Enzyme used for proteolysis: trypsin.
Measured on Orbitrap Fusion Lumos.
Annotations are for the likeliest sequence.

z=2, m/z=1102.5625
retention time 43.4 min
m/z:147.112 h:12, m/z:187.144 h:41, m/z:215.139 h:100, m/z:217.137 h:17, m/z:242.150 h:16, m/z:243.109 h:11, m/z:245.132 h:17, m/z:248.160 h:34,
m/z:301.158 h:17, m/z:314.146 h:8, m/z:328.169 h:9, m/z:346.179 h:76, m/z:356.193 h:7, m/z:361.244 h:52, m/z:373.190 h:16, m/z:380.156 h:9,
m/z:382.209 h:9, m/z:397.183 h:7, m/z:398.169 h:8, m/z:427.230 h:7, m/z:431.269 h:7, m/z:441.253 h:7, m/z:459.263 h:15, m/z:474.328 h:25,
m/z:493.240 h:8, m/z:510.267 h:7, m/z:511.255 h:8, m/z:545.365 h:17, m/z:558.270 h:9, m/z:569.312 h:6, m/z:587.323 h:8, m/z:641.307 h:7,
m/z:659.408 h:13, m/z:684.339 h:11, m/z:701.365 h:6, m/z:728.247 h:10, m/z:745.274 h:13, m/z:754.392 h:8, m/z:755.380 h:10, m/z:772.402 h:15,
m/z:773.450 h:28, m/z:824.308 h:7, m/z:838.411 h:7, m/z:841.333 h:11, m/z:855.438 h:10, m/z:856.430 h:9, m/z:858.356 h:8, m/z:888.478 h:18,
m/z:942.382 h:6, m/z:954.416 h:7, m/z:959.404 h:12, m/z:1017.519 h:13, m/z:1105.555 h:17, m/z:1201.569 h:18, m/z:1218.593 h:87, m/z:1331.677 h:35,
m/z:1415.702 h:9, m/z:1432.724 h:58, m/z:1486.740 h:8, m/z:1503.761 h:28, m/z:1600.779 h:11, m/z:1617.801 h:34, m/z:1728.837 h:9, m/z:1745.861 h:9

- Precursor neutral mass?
  First m/z − 1.00728, then × 2: 2203.110 Da.

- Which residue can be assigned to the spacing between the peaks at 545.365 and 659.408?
  Observed 114.043, residue mass 114.043, matched to asparagine (N).

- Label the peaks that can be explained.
  m/z 147.112: y1+ +K
m/z 248.160: y2+ +T
m/z 361.244: y3+ +L
m/z 474.328: y4+ +I
m/z 545.365: y5+ +A
m/z 659.408: y6+ +N
m/z 773.450: y7+ +N
m/z 888.478: y8+ +D
m/z 1017.519: y9+ +E
m/z 1218.593: y11+ +NS
m/z 1331.677: y12+ +I
m/z 1432.724: y13+ +T
m/z 1503.761: y14+ +A
m/z 1617.801: y15+ +N
m/z 1745.861: y16+ +Q
m/z 215.139: b2+ +TL
m/z 346.179: b3+ +M
m/z 459.263: b4+ +L
m/z 587.323: b5+ +Q
m/z 701.365: b6+ +N
m/z 772.402: b7+ +A
m/z 1201.569: y11-NH3+
m/z 1415.702: y13-NH3+
m/z 1486.740: y14-NH3+
m/z 1600.779: y15-NH3+
m/z 1728.837: y16-NH3+
m/z 328.169: b3-H2O+
m/z 441.253: b4-H2O+
m/z 569.312: b5-H2O+
m/z 684.339: b6-NH3+
m/z 754.392: b7-H2O+
m/z 755.380: b7-NH3+
m/z 855.438: b8-H2O+
m/z 856.430: b8-NH3+
m/z 187.144: a2+
m/z 431.269: a4+
m/z 217.137: internal-LM-CO
m/z 242.150: internal-LQ
m/z 243.109: internal-QN
m/z 245.132: internal-LM
m/z 314.146: internal-QNA
m/z 356.193: internal-LQN
m/z 373.190: internal-MLQ
m/z 427.230: internal-LQNA

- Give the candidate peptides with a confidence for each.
  TLMLQNATINSEDNNAILTK
Confidence in the match: almost certain, 99%
Alternative assignments: none close